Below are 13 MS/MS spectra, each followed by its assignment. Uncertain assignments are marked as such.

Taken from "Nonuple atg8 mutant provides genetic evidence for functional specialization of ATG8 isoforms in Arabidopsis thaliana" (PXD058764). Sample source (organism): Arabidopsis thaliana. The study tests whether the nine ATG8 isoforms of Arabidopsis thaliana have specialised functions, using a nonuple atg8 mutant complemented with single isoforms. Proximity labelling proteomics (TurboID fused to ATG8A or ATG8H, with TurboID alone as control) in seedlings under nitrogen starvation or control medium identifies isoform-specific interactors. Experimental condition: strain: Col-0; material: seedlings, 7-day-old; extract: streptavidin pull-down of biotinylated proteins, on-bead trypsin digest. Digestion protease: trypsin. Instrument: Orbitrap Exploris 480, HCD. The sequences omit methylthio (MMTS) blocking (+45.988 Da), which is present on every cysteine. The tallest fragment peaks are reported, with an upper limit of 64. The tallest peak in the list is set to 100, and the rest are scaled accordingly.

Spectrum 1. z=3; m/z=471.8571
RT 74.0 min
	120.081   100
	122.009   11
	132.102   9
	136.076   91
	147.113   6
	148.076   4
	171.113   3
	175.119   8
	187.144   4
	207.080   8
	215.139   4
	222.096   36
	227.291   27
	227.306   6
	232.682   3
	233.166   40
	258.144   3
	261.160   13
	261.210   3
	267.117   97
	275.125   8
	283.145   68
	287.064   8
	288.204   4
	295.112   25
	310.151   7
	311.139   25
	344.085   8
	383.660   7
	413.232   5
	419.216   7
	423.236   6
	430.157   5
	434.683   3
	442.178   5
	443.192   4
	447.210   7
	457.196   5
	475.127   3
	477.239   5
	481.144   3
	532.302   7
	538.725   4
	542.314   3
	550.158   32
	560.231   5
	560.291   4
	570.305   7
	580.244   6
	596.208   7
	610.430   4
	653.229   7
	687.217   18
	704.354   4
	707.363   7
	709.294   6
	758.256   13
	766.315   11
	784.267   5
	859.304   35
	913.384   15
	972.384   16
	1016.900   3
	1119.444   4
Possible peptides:
#1 MYFLTAHHCGMG (almost certain)
Protein's organism: Achromobacter lyticus; Peptide ends: one end was not made by the enzyme
Fragment ions: 120.08 is imm. F | 136.08 is imm. Y | 187.14 is internal LT-CO | 207.08 is y2 | 215.14 is internal LT | 233.17 is internal FL-CO | 261.16 is internal FL | 267.12 is a2 | 275.13 is internal HH | 283.15 is internal YF-CO | 287.06 is internal HC | 295.11 is b2 | 310.15 is internal TAH | 311.14 is internal YF | 344.09 is internal HCG | 423.24 is internal LTAH | 430.16 is y8²⁺ | 442.18 is b3 | 447.21 is internal TAHH | 475.13 is internal HCGM | 481.14 is internal HHCG | 550.16 is y5 | 560.23 is y10²⁺ | 687.22 is y6 | 758.26 is y7 | 859.30 is y8 | 972.38 is y9

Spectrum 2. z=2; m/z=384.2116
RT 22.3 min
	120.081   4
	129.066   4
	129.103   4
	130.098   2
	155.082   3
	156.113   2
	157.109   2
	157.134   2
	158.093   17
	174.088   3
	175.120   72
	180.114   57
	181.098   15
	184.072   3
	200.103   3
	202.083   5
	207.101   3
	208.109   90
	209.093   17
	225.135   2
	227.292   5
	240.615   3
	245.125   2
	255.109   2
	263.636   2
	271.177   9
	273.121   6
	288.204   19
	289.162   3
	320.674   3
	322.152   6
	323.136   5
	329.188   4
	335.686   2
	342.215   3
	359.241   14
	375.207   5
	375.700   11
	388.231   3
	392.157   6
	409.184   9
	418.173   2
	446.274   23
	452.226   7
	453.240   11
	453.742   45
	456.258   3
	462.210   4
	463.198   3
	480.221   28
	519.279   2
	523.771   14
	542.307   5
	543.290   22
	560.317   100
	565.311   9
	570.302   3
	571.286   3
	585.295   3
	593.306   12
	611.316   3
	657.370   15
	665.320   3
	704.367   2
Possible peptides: no confident match

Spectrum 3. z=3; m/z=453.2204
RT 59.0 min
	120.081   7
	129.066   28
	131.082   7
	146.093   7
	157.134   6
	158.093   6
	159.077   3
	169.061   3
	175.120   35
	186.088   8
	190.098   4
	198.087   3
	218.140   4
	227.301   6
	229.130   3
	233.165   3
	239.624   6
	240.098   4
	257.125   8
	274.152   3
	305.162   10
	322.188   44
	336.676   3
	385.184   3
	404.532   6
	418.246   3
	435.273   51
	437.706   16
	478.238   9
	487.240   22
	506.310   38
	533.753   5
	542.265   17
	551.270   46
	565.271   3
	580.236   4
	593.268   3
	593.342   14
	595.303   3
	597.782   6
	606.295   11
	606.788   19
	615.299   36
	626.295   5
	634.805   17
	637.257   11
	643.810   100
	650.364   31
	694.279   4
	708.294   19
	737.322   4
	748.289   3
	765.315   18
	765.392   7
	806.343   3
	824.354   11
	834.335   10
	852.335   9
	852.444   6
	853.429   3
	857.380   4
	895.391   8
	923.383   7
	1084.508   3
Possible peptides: unassigned

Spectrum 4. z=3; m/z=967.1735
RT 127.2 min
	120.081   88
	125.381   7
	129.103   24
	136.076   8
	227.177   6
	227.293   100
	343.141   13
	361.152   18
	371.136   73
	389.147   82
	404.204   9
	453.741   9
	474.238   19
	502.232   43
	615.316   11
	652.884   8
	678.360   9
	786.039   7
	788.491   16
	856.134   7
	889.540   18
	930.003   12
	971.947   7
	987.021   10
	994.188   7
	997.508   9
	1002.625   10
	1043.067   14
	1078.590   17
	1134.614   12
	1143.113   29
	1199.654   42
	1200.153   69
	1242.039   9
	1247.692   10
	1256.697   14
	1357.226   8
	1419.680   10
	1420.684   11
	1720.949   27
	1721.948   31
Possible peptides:
#1 GN(-nh3)SFILEAINHPTYLEDLTGLTELKK (less likely)
Fragment ions: 120.08 is imm. F | 129.10 is y1-H2O | 136.08 is imm. Y | 227.18 is internal IL | 361.15 is a4 | 371.14 is b4-H2O | 389.15 is b4 | 474.24 is a5 | 502.23 is b5 | 615.32 is b6 | 788.49 is y7 | 889.54 is y8 | 1002.63 is y9 | 1043.07 is y18²⁺ | 1078.59 is y19²⁺ | 1143.11 is y20²⁺ | 1199.65 is y21²⁺ | 1200.15 is y21²⁺ M+1 | 1247.69 is y22-NH3²⁺ | 1720.95 is y15 | 1721.95 is y15 M+1

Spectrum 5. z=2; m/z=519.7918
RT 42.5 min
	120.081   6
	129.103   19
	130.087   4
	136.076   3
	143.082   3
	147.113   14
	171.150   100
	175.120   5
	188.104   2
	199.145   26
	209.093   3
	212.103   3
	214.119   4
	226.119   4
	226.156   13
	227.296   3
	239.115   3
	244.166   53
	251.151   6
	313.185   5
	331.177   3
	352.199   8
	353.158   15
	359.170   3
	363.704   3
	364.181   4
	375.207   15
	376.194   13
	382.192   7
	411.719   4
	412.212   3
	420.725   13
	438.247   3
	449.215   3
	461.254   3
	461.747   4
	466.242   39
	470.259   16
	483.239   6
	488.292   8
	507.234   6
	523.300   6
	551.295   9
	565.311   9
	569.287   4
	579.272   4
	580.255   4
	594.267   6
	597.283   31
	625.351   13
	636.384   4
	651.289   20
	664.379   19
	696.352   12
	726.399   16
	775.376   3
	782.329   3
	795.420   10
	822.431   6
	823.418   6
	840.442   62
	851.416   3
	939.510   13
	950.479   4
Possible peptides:
#1 VVNTHLMPK (almost certain)
Peptide ends: one end was not made by the enzyme
Fragment ions: 129.10 is y1-H2O | 130.09 is y1-NH3 | 147.11 is y1 | 171.15 is a2 | 199.15 is b2 | 214.12 is internal VN | 226.16 is y2-H2O | 239.12 is internal TH | 244.17 is y2 | 251.15 is internal HL | 313.19 is b3 | 352.20 is internal THL | 353.16 is internal NTH | 363.70 is y6²⁺ | 375.21 is y3 | 382.19 is internal HLM | 411.72 is y7-H2O²⁺ | 412.21 is y7-NH3²⁺ | 420.73 is y7²⁺ | 461.25 is y8-H2O²⁺ | 461.75 is y8-NH3²⁺ | 466.24 is internal NTHL | 470.26 is y8²⁺ | 483.24 is internal THLM | 488.29 is y4 | 523.30 is a5 | 551.30 is b5 | 625.35 is y5 | 636.38 is a6 | 664.38 is b6 | 726.40 is y6 | 795.42 is b7 | 822.43 is y7-H2O | 823.42 is y7-NH3 | 840.44 is y7 | 939.51 is y8

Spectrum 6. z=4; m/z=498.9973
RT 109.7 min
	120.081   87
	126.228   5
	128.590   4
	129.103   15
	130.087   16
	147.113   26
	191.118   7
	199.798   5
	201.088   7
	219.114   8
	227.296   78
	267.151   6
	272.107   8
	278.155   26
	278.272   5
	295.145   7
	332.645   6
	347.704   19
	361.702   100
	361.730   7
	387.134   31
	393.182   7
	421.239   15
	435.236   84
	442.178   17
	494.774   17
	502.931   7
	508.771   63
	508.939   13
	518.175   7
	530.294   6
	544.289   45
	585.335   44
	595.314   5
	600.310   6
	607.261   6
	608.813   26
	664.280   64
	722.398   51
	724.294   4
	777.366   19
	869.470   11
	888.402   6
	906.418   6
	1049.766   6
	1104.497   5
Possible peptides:
#1 RSLLDHFFAELGT(-h2o)MDMK (more likely than not)
#2 RSLLDHFFAELGTMD(-h2o)MK (less likely)
Fragment ions for the first candidate: 120.08 is imm. F | 129.10 is y1-H2O | 130.09 is y1-NH3 | 147.11 is y1 | 191.12 is internal FA-CO | 201.09 is internal AE | 219.11 is internal FA | 267.15 is internal FF-CO | 272.11 is internal GT(-h2o)M | 278.16 is y2 | 295.15 is internal FF | 332.65 is y6²⁺ | 361.70 is b6²⁺ | 387.13 is internal GT(-h2o)MD | 393.18 is y3 | 435.24 is b7²⁺ | 508.77 is b8²⁺ | 544.29 is b9²⁺ | 585.34 is b5 | 607.26 is y5 | 608.81 is b10²⁺ | 664.28 is y6 | 722.40 is b6 | 777.37 is y7 | 869.47 is b7 | 888.40 is y8-H2O | 906.42 is y8

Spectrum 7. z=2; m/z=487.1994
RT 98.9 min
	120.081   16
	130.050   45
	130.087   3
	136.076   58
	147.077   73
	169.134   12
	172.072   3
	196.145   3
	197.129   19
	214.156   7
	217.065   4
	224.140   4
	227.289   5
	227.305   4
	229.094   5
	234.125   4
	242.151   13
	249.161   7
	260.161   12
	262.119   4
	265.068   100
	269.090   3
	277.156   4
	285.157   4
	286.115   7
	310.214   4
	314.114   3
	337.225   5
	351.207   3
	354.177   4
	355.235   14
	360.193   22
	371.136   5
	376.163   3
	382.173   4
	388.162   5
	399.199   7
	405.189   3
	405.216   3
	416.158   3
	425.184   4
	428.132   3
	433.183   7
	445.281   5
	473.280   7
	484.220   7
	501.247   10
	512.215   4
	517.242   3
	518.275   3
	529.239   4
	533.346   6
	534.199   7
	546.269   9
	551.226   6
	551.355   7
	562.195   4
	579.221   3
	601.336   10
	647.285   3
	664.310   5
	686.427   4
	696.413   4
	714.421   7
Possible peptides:
#1 IGNNFYPC (highly likely)
Peptide ends: one end was not made by the enzyme
Fragment ions: 120.08 is imm. F | 136.08 is imm. Y | 265.07 is y2 | 285.16 is b3 | 286.12 is internal GNN | 376.16 is internal NNF | 382.17 is b4-NH3 | 399.20 is b4 | 425.18 is internal NFY | 428.13 is y3 | 433.18 is internal GNNF | 518.28 is a5 | 529.24 is b5-NH3 | 546.27 is b5

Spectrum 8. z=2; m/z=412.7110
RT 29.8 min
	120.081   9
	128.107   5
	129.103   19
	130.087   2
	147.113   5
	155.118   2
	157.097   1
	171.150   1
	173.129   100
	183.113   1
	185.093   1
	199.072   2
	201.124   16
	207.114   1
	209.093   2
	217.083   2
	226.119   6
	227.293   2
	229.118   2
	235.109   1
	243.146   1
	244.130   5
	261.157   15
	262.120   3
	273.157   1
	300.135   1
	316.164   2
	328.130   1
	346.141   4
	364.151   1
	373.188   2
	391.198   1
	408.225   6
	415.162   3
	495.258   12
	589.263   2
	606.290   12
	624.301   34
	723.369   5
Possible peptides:
#1 TVESFNK (almost certain)
Peptide ends: one end was not made by the enzyme
Fragment ions: 120.08 is imm. F | 129.10 is y1-H2O | 130.09 is y1-NH3 | 147.11 is y1 | 173.13 is a2 | 183.11 is b2-H2O | 199.07 is internal ES-H2O | 201.12 is b2 | 207.11 is internal SF-CO | 217.08 is internal ES | 229.12 is internal VE | 235.11 is internal SF | 243.15 is y2-H2O | 244.13 is y2-NH3 | 261.16 is y2 | 262.12 is internal FN | 346.14 is internal ESF-H2O | 364.15 is internal ESF | 391.20 is y3-NH3 | 408.23 is y3 | 495.26 is y4 | 606.29 is y5-H2O | 624.30 is y5 | 723.37 is y6

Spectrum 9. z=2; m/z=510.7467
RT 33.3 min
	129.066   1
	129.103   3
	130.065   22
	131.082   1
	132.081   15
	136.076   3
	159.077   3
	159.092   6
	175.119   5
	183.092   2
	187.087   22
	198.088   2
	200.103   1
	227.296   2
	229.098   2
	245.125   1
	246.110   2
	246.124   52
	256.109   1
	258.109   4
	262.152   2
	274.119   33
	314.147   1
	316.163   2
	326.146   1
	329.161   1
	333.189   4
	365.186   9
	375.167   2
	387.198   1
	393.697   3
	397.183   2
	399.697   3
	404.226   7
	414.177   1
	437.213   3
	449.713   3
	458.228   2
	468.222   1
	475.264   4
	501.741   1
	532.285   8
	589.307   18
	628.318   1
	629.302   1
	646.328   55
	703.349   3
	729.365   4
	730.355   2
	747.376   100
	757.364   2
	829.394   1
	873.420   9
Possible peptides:
#1 SWTGGGAAASR (almost certain)
Protein's organism: Achromobacter lyticus; Peptide ends: one end was not made by the enzyme
Fragment ions: 129.07 is internal GA | 131.08 is internal TG-CO | 159.08 is internal TG | 159.09 is imm. W | 175.12 is y1 | 200.10 is internal GAA | 245.13 is y2-NH3 | 246.12 is a2 | 256.11 is b2-H2O | 262.15 is y2 | 274.12 is b2 | 316.16 is y3-NH3 | 333.19 is y3 | 365.19 is y9-H2O²⁺ | 375.17 is b3 | 387.20 is y4-NH3 | 404.23 is y4 | 414.18 is b4-H2O | 475.26 is y5 | 501.74 is p-H2O²⁺ | 532.29 is y6 | 589.31 is y7 | 628.32 is y8-H2O | 629.30 is y8-NH3 | 646.33 is y8 | 729.37 is y9-H2O | 730.36 is y9-NH3 | 747.38 is y9

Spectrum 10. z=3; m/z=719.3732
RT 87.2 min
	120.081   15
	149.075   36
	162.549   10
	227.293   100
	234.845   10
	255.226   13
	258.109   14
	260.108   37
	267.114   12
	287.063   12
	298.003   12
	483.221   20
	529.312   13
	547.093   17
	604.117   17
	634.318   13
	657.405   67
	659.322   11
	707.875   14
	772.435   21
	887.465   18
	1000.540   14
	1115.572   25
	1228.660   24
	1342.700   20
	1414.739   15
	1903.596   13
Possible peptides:
#1 MQAGELIANLDLDDPSAVRK (highly likely)
Peptide ends: one end was not made by the enzyme
Fragment ions: 258.11 is internal AGE | 260.11 is b2 | 657.41 is y6 | 772.44 is y7 | 887.47 is y8 | 1000.54 is y9 | 1115.57 is y10 | 1228.66 is y11 | 1342.70 is y12

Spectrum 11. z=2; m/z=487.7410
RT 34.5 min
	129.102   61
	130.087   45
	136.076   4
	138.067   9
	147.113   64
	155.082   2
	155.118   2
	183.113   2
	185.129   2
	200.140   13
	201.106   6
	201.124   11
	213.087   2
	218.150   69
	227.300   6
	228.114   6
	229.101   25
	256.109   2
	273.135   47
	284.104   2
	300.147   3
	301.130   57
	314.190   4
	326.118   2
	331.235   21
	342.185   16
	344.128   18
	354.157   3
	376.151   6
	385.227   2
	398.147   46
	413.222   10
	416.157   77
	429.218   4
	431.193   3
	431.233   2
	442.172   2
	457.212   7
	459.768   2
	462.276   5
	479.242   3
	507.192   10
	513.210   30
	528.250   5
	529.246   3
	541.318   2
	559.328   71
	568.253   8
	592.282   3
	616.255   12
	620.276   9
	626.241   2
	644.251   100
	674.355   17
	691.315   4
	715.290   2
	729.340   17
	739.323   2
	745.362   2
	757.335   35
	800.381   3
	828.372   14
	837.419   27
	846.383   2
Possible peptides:
#1 HYDPMIAK (almost certain)
Peptide ends: one end was not made by the enzyme
Fragment ions: 129.10 is y1-H2O | 130.09 is y1-NH3 | 136.08 is imm. Y | 147.11 is y1 | 185.13 is internal IA | 200.14 is y2-H2O | 201.11 is internal PM-CO | 201.12 is y2-NH3 | 213.09 is internal DP | 218.15 is y2 | 229.10 is internal PM | 273.14 is a2 | 301.13 is b2 | 331.24 is y3 | 342.19 is internal PMI | 344.13 is internal DPM | 376.15 is internal YDP | 398.15 is b3-H2O | 413.22 is internal PMIA | 416.16 is b3 | 457.21 is internal DPMI | 462.28 is y4 | 507.19 is internal YDPM | 513.21 is b4 | 559.33 is y5 | 616.26 is a5 | 626.24 is b5-H2O | 644.25 is b5 | 674.36 is y6 | 729.34 is a6 | 739.32 is b6-H2O | 757.34 is b6 | 800.38 is a7 | 828.37 is b7 | 837.42 is y7

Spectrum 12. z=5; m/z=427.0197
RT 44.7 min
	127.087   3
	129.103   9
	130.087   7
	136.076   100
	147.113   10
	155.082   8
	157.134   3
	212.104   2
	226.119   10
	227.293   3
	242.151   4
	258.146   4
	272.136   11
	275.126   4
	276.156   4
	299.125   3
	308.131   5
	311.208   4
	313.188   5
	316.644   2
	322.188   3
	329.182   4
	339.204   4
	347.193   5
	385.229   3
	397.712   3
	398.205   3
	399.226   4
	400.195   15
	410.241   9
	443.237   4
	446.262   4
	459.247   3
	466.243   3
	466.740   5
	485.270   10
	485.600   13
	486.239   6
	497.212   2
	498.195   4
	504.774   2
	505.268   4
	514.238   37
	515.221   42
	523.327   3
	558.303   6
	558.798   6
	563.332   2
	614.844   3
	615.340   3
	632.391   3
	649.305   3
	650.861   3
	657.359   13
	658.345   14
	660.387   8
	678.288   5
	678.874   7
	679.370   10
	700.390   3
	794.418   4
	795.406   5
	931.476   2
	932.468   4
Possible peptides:
#1 RDQN(deam)YPGAIAIHHPNVAEK (more likely than not)
#2 RDQNYPGAIAIHHPN(deam)VAEK (less likely)
Protein's organism: Achromobacter lyticus
Fragment ions for the first candidate: 127.09 is internal PG-CO | 129.10 is y1-H2O | 130.09 is y1-NH3 | 136.08 is imm. Y | 147.11 is y1 | 155.08 is internal PG | 212.10 is internal PN | 226.12 is internal PGA | 242.15 is internal GAI | 258.15 is y2-H2O | 272.14 is b2 | 275.13 is internal HH | 276.16 is y2 | 313.19 is internal GAIA | 322.19 is internal AIH | 329.18 is y6²⁺ | 339.20 is internal PGAI | 347.19 is y3 | 397.71 is y7²⁺ | 400.20 is b3 | 410.24 is internal PGAIA | 446.26 is y4 | 459.25 is internal AIHH | 466.24 is y8²⁺ | 485.27 is y14³⁺ | 485.60 is y14³⁺ M+1 | 497.21 is b4-H2O | 498.20 is b4-NH3 | 515.22 is b4 | 523.33 is internal PGAIAI | 558.30 is y10²⁺ | 614.84 is y11²⁺ | 615.34 is y11²⁺ M+1 | 657.36 is y6 | 678.29 is b5 | 678.87 is y13²⁺ | 794.42 is y7 | 931.48 is y8

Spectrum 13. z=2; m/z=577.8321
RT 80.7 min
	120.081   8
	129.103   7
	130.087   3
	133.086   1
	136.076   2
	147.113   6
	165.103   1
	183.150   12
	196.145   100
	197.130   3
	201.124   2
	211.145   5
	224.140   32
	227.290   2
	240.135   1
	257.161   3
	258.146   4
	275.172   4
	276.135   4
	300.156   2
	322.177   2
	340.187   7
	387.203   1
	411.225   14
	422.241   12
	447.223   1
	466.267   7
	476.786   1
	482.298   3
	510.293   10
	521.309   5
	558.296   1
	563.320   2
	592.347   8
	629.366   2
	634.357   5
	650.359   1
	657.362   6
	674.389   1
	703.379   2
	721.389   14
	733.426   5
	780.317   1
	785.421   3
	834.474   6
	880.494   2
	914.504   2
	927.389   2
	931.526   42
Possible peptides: unknown